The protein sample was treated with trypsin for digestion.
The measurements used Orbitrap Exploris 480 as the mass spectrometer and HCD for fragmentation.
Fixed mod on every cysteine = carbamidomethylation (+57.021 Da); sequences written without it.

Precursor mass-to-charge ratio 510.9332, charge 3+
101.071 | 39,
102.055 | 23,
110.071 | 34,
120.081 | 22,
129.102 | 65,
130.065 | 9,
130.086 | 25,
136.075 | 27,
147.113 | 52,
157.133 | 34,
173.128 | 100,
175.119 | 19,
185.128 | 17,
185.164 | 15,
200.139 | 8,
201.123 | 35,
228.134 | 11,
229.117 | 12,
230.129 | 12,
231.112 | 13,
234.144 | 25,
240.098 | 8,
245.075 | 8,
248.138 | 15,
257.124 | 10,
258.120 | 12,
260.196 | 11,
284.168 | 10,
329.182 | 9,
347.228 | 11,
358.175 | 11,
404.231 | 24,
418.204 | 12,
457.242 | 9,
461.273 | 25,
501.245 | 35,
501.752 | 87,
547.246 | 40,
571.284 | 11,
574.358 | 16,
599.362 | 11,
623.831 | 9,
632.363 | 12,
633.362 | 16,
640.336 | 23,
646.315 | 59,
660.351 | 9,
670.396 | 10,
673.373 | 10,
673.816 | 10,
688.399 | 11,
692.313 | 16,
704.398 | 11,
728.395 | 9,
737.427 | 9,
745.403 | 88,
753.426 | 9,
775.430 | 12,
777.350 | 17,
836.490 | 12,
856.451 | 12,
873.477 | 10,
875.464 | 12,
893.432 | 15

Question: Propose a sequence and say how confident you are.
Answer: SLQQNSQGNINISK
Est. probability: 99%

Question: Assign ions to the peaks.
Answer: Q immonium at 101.071 | y1-H2O at 129.102 | y1-NH3 at 130.086 | y1 at 147.113 | a2 at 173.128 | b2 at 201.123 | y2 at 234.144 | b3 at 329.182 | y3 at 347.228 | b4 at 457.242 | y4 at 461.273 | b5 at 571.284 | y5 at 574.358 | y6-H2O at 670.396 | y6 at 688.399 | y7-NH3 at 728.395 | y8-NH3 at 856.451 | y8 at 873.477

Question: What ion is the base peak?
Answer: Assignment for m/z 173.128: a2, i.e. the first 2 residues (SL), charge 1+, minus CO.

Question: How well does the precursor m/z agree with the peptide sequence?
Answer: A theoretical m/z of 510.9339 puts the error at -1.3 ppm.

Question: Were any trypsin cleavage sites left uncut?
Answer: The peptide contains none.

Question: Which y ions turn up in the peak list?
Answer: y1, y2, y3, y4, y5, y6 and y8.